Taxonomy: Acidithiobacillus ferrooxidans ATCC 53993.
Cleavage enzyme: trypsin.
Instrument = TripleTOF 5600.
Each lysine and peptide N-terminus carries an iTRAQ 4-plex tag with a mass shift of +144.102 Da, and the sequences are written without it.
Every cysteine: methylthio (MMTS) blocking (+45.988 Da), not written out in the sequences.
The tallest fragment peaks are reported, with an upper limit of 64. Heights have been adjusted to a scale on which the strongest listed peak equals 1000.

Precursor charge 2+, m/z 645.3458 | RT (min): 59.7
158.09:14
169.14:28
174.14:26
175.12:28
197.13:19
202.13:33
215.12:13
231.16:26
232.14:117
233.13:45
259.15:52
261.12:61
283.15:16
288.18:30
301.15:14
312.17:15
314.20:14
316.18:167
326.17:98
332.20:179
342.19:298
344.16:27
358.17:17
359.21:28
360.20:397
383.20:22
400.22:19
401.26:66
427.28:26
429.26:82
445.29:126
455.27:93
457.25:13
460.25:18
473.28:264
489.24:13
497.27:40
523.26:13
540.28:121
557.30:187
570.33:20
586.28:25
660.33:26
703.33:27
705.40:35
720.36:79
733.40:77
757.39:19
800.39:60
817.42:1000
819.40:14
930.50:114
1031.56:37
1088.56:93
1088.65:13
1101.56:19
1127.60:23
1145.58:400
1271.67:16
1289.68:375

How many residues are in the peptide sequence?
11 residues long.

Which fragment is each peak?
175.12,y1 +R
232.14,y2 +G
460.25,y4 +VE
557.30,y5 +P
720.36,y6 +Y
817.42,y7 +P
930.50,y8 +I
1031.56,y9 +T
1088.56,y10 +G
202.13,b1 +G
259.15,b2 +G
360.20,b3 +T
473.28,b4 +I
570.33,b5 +P
733.40,b6 +Y
158.09,y1-NH3
215.12,y2-NH3
344.16,y3-NH3
540.28,y5-NH3
703.33,y6-NH3
800.39,y7-NH3
457.25,y8-NH3 2+
342.19,b3-H2O
455.27,b4-H2O
174.14,a1
231.16,a2
332.20,a3
445.29,a4
705.40,a6
197.13,int PV
261.12,int PY
358.17,int PYP
586.28,int PYPVE

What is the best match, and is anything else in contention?
GGTIPYPVEGR
Match confidence: 0.99

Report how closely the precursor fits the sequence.
With a calculated m/z of 645.3521, the error comes to -9.8 ppm.

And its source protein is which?
Small ribosomal subunit protein uS5 (rpsE, B5ELZ6), residues 82 to 92.

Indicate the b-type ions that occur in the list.
b1, b2, b3, b4, b5 and b6.